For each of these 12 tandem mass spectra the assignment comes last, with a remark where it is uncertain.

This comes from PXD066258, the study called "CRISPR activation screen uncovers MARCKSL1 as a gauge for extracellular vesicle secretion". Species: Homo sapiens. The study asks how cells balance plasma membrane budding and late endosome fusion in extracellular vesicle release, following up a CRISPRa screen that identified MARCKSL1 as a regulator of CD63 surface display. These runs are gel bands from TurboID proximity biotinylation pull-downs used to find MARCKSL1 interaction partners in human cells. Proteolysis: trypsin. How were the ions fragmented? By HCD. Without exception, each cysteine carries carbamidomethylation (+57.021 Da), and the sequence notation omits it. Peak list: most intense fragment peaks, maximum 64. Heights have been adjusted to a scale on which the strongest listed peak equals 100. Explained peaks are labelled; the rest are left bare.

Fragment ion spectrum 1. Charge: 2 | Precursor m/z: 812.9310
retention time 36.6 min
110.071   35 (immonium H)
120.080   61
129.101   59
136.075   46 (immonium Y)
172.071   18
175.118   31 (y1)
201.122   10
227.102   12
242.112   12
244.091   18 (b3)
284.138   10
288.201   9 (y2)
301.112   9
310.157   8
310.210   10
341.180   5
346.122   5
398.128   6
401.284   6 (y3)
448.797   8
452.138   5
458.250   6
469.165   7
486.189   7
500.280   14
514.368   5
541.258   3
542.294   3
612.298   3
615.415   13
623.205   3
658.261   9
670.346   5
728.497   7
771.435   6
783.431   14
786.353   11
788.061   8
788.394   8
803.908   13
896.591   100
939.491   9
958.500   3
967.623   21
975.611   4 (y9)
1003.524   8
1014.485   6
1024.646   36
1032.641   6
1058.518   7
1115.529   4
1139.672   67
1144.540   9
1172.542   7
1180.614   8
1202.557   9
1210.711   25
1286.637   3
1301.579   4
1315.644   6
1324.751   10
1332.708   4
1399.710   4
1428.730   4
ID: AGDWYGPAVVAHILR (70%)

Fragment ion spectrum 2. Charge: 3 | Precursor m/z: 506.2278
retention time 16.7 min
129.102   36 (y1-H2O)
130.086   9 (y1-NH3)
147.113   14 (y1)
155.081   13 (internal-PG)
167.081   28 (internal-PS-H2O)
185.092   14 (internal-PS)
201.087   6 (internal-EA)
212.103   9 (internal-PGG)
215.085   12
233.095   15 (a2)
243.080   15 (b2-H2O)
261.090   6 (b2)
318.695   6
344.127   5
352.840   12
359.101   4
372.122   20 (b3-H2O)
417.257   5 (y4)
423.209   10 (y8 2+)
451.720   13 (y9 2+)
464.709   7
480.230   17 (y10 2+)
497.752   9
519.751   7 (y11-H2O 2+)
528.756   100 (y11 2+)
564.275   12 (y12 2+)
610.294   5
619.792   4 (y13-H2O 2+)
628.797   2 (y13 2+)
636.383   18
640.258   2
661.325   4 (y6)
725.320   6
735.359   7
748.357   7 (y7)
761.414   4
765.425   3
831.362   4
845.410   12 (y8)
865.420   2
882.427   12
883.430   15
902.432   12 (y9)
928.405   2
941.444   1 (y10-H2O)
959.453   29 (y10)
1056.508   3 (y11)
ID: EMEAPGGPSEDRGGK (99%)
Matched intensity: 76%
Bond coverage: 10 of 14
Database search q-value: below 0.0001
Species: Homo sapiens

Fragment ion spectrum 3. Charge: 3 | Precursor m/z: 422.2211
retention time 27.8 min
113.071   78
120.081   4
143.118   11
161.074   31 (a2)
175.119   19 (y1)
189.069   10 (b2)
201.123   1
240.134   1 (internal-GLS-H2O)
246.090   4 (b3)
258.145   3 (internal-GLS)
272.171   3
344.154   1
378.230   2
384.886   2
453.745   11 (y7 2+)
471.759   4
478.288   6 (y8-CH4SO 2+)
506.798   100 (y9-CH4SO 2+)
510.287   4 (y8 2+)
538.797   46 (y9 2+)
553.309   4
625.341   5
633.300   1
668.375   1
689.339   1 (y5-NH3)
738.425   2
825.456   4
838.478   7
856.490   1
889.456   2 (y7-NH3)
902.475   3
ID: GMGLSLM[Oxidation]RLDR (90%)
Matched intensity: 64%
Bond coverage: 4 of 10
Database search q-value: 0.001
Species: Homo sapiens

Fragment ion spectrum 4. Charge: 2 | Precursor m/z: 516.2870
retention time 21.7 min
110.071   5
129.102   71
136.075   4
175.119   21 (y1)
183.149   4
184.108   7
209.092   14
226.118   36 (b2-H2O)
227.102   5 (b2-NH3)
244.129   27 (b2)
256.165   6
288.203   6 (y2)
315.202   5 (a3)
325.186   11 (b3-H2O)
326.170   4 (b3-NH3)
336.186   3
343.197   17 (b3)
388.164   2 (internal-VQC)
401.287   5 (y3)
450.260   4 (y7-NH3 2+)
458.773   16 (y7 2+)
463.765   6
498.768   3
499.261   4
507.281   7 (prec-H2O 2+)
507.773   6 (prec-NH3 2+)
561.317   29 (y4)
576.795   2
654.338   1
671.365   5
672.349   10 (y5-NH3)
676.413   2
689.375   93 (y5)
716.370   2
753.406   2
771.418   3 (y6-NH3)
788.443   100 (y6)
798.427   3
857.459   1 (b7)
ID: DKVQCILR (99%)
Matched intensity: 74%
Bond coverage: 7 of 7
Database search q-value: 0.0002
Species: Homo sapiens

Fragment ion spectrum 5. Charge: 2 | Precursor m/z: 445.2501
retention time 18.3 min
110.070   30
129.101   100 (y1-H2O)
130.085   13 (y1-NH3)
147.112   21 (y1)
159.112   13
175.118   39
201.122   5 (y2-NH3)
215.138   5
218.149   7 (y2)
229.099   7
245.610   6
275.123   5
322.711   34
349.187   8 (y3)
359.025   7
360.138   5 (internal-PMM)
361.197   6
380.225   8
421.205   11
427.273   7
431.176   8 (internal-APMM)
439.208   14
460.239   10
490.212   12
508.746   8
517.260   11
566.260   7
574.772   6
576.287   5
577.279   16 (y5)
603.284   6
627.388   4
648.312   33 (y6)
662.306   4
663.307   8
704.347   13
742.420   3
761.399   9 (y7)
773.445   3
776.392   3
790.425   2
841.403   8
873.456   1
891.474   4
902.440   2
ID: KIAPMMAK (99%)
Matched intensity: 42%
Bond coverage: 6 of 7
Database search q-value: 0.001
Species: Homo sapiens

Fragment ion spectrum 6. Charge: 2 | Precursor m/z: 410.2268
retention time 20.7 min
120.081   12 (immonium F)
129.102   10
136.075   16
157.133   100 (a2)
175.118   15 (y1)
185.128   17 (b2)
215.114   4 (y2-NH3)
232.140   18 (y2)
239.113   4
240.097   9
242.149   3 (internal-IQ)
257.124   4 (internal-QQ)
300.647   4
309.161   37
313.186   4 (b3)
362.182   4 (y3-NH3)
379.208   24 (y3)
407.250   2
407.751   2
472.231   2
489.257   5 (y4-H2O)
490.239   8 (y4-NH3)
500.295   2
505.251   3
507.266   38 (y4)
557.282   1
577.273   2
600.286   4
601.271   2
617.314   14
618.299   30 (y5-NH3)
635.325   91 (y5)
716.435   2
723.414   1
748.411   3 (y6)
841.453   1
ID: AIQQFGR (99%)
Matched intensity: 76%
Bond coverage: 6 of 6
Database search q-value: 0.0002

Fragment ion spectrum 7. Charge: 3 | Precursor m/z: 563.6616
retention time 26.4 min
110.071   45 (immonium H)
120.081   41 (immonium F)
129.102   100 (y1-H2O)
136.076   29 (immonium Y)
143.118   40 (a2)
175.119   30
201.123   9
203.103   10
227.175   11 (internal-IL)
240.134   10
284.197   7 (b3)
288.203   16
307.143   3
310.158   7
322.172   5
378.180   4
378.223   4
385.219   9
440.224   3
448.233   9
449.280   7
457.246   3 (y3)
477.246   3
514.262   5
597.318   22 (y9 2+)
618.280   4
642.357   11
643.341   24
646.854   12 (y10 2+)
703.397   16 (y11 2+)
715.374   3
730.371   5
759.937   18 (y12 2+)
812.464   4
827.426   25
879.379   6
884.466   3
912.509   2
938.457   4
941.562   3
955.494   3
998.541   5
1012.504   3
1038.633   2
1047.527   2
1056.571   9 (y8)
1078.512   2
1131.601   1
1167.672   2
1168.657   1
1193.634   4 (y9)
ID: AVILVHDIKKDFYK (99%)
Matched intensity: 59%
Bond coverage: 6 of 13
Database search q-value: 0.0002
Species: Homo sapiens

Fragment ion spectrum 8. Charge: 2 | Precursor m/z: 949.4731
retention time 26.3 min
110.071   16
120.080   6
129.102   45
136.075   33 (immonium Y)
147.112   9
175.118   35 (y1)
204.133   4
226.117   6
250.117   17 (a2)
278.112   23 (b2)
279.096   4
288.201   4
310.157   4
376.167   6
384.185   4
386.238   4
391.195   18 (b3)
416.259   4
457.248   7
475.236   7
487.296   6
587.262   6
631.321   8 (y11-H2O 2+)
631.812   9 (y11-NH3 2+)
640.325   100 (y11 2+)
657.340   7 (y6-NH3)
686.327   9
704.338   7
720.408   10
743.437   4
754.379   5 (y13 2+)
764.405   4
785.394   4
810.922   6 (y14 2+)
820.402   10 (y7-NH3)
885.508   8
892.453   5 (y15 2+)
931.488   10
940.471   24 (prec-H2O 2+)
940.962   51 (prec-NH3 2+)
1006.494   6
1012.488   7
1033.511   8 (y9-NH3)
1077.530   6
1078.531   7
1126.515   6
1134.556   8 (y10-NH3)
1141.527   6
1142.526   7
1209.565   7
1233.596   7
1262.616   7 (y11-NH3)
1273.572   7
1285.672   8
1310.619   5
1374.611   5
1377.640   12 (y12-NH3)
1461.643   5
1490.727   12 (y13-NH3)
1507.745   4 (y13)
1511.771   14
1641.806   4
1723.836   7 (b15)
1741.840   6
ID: NYILDQTNVYGSAQRR (90%)
Matched intensity: 57%
Bond coverage: 5 of 15
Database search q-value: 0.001
Species: Homo sapiens

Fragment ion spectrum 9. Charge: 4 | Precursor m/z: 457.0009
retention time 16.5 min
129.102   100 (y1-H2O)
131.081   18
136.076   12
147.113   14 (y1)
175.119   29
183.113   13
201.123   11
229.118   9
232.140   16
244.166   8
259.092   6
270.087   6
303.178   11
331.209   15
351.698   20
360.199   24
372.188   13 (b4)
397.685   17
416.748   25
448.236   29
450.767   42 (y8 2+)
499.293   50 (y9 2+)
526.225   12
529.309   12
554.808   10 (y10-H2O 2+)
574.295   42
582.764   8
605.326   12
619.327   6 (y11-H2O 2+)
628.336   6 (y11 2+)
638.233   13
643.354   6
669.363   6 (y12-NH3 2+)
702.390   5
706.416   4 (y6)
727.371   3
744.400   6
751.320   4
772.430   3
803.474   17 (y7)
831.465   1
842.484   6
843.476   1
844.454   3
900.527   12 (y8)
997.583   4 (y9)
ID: QSGVVVEEPPPSKTSRK (90%)
Matched intensity: 41%
Bond coverage: 7 of 16
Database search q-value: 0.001
Species: Homo sapiens

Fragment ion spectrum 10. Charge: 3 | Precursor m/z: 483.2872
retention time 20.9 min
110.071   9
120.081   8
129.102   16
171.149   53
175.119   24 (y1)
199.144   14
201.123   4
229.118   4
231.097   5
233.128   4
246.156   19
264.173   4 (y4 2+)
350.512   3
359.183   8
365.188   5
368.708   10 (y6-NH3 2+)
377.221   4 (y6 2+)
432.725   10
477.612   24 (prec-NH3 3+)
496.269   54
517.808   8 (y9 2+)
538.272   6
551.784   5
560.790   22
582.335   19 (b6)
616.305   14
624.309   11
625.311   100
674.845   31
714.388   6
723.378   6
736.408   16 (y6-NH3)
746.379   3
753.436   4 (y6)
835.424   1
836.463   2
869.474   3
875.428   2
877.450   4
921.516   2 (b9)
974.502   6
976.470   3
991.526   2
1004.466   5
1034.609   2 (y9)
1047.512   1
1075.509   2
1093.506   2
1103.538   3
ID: RGTVPALPERPVR (90%)
Matched intensity: 20%
Bond coverage: 5 of 12
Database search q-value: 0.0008
Species: Homo sapiens

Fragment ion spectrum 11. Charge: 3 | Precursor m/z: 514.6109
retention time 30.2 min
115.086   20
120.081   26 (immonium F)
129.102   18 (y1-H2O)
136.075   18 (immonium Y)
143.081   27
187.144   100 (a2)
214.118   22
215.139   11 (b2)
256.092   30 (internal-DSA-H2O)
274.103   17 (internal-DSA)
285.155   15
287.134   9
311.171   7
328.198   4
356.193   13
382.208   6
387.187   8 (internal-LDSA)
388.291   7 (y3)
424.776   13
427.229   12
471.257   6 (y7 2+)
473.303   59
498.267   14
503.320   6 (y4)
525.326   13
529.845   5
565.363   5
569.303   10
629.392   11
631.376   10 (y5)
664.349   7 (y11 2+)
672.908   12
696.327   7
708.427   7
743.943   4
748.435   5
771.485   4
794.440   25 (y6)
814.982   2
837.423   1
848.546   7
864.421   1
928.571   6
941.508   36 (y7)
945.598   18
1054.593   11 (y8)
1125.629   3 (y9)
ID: TLDSALFYQDKLK (99%)
Matched intensity: 50%
Bond coverage: 8 of 12
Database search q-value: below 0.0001
Species: Homo sapiens

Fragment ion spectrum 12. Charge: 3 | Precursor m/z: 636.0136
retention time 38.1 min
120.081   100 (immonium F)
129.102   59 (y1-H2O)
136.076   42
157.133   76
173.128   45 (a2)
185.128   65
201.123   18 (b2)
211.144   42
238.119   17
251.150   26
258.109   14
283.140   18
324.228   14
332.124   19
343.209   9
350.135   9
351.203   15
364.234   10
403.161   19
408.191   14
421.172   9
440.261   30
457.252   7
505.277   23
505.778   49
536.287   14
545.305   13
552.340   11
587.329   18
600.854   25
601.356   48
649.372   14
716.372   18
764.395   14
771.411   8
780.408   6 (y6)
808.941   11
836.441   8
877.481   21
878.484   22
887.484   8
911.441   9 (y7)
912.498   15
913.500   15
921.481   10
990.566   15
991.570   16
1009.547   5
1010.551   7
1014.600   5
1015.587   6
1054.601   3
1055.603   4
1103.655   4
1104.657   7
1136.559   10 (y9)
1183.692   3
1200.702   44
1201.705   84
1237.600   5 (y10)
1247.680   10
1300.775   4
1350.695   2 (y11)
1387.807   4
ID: SILNKLTPQMFNQLMK (90%)
Matched intensity: 20%
Bond coverage: 6 of 15
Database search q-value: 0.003
Species: Homo sapiens